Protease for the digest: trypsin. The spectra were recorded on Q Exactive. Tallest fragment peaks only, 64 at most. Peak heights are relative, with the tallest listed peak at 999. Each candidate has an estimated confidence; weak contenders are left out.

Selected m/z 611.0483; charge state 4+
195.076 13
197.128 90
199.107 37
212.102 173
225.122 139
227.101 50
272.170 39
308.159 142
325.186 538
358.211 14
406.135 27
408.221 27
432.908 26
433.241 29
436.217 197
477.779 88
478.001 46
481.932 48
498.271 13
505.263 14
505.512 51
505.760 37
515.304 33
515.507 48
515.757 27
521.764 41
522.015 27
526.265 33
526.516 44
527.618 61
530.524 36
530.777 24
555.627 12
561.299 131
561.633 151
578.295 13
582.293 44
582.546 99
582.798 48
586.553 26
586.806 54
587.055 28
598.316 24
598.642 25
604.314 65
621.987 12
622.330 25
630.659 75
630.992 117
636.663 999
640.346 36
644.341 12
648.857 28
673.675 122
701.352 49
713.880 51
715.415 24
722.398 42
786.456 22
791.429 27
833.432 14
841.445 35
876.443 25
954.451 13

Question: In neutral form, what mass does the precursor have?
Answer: The value is 2440.164 Da, the product of (m/z − 1.00728) and 4.

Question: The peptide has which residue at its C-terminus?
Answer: Arginine [R].

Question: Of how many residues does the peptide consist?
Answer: It has 21 residues.

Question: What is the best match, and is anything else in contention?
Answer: [Gln->pyro-Glu]-QLT[Phospho]QPETHFGREPAATVSRPR, probability 0.99

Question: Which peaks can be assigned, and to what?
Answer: y2+ 272.170 | y4+ 515.304 | y6+ 715.415 | y6++ 358.211 | y7+ 786.456 | y9++ 477.779 | y12++ 648.857 | y12+++ 432.908 | y13++ 722.398 | y13+++ 481.932 | y14+++ 527.618 | y15++ 841.445 | y15+++ 561.299 | y16+++ 604.314 | y17+++ 636.663 | b2+ 225.122 | b3+ 406.135 | y4-NH3+ 498.271 | y12-NH3++ 640.346 | y13-NH3++ 713.880 | b3-H3PO4+ 308.159 | b4-H3PO4+ 436.217 | a2+ 197.128 | prec-H3PO4++++ 586.553 | int. PE-CO 199.107 | int. PE 227.101 | y12+++ iso1 433.241 | y15+++ iso1 561.633 | prec-H3PO4++++ iso1 586.806 | prec-H3PO4++++ iso2 587.055

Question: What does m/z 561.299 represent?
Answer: The ion at m/z 561.299 is y15+++, corresponding to the last 15 residues (THFGREPAATVSRPR), charge 3+.

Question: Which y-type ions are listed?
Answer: y2, y4, y6, y7, y9, y12, y13, y14, y15, y16 and y17.

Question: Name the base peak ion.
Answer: What appears at m/z 636.663 is y17+++, namely the last 17 residues (PETHFGREPAATVSRPR), charge 3+.